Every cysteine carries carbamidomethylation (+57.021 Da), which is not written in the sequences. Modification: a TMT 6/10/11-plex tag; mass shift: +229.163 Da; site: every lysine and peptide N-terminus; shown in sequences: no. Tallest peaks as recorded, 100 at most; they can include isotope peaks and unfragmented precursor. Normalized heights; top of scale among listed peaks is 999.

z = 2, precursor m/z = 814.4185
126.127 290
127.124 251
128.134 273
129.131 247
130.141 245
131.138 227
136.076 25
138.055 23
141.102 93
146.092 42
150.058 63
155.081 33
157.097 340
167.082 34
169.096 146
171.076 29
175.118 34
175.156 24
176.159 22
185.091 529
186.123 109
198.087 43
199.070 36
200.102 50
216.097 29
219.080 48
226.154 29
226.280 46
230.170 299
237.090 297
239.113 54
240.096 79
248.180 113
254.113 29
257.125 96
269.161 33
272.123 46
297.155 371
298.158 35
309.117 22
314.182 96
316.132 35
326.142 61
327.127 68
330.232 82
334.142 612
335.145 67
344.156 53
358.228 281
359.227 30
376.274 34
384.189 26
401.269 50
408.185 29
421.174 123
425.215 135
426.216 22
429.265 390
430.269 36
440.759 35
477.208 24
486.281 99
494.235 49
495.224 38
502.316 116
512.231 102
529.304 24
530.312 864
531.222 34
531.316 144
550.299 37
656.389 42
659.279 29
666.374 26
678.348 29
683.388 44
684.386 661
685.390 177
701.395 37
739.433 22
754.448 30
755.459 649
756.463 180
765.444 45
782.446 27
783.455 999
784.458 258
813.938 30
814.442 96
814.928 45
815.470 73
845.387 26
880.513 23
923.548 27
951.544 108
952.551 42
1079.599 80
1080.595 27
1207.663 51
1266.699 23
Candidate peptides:
* QATPGVPAQQSPSM, probability 0.99
Chemical formula: C66[13C]4H115N18[15N]O23S
Protein match: Lysine-specific histone demethylase 1A (KDM1A, O60341)
Order not shown by the fragments: P4-G5
Peak identities: 783.46 is b6, 530.31 is b3, 684.39 is b5, 755.46 is a6, 334.14 is y3, 185.09 is SP internal, 429.27 is b2, 297.16 is PAQ internal, 157.10 is GV internal, 230.17 is tag ion, 237.09 is y2, 126.13 is reporter ion, 358.23 is b1, 128.13 is reporter ion, 784.46 is b6 M+1, 127.12 is reporter ion, 129.13 is reporter ion, 130.14 is reporter ion, 131.14 is reporter ion, 756.46 is a6 M+1, 685.39 is b5 M+1, 169.10 is PA internal, 531.32 is b3 M+1, 425.22 is PAQQ internal, 421.17 is y4, 502.32 is a3, 951.54 is b8, 257.13 is QQ internal, 141.10 is PA-CO internal, 330.23 is a1, 1079.60 is b9, 335.15 is y3 M+1, 150.06 is y1, 344.16 is QQS internal, 1207.66 is b10, 401.27 is a2, 200.10 is AQ internal, 219.08 is y2-H2O, 272.12 is SPS internal, 765.44 is b6-H2O, 198.09 is QS-H2O internal, 656.39 is a5, 952.55 is b8 M+1, 550.30 is PGVPAQ internal, 430.27 is b2 M+1, 298.16 is PAQ internal M+1, 316.13 is y3-H2O, 167.08 is SP-H2O internal, 531.22 is y5-H2O, 155.08 is PG internal, 216.10 is QS internal, 659.28 is y6-H2O, 254.11 is SPS-H2O internal, 1080.60 is b9 M+1, 923.55 is a8, 666.37 is b5-H2O, 845.39 is y8, 880.51 is b7, 426.22 is PAQQ internal M+1

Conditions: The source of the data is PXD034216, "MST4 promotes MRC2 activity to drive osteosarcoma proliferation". The biological source of the sample is Homo sapiens. The study examines how the kinase MST4 drives osteosarcoma cell proliferation. SaOS-2 osteosarcoma cells overexpressing MST4 were compared with empty-vector control cells (three dish replicates each) by TMT-labelled quantitative proteomics, with follow-up PRM validation and siRNA knockdown of candidate proteins. Experimental condition: strain: SaOS-2; material: osteosarcoma cells; tmt mix: MST4 overexpression and empty vector control, three replicates each. The proteins were cleaved with trypsin. Fragment spectra were generated by HCD and measured on Orbitrap Fusion.